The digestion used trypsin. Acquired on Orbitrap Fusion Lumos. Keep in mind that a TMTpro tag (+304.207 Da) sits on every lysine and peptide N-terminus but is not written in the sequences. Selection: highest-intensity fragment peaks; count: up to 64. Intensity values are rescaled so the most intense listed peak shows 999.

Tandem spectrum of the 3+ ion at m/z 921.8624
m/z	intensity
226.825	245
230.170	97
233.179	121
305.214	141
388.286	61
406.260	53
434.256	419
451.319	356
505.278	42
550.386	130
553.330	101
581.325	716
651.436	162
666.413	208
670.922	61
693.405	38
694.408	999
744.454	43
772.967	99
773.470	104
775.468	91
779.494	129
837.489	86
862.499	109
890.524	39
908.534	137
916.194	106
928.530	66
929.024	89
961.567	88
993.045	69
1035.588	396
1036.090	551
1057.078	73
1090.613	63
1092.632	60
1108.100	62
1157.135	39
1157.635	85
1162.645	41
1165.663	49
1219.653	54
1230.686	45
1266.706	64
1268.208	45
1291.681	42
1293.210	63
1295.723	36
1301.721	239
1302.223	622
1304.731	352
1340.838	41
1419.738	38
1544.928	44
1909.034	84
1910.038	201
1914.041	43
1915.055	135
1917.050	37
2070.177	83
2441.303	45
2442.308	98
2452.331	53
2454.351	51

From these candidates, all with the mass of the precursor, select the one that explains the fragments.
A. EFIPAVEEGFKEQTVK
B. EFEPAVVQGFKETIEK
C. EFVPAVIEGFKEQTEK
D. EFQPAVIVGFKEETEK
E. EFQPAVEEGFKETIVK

A

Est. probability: 0.99
Fragment ions: y1 (451.319) | y2 (550.386) | y3 (651.436) | y4 (779.494) | y5 (908.534) | y6 (1340.838) | y6²⁺ (670.922) | y7²⁺ (744.454) | y8 (1544.928) | y8²⁺ (772.967) | y9²⁺ (837.489) | y13 (2070.177) | y13²⁺ (1035.588) | y15²⁺ (1165.663) | b1 (434.256) | b2 (581.325) | b3 (694.408) | b5 (862.499) | b6 (961.567) | b7 (1090.613) | b8 (1219.653) | b11²⁺ (928.530) | b12²⁺ (993.045) | b13²⁺ (1057.078) | b15²⁺ (1157.135) | y5-H2O (890.524) | a1 (406.260) | a2 (553.330) | a3 (666.413) | parent-NH3³⁺ (916.194) | tag ion (305.214) | y8²⁺+i (773.470) | b11²⁺+i (929.024) | y13²⁺+i (1036.090) | b15²⁺+i (1157.635)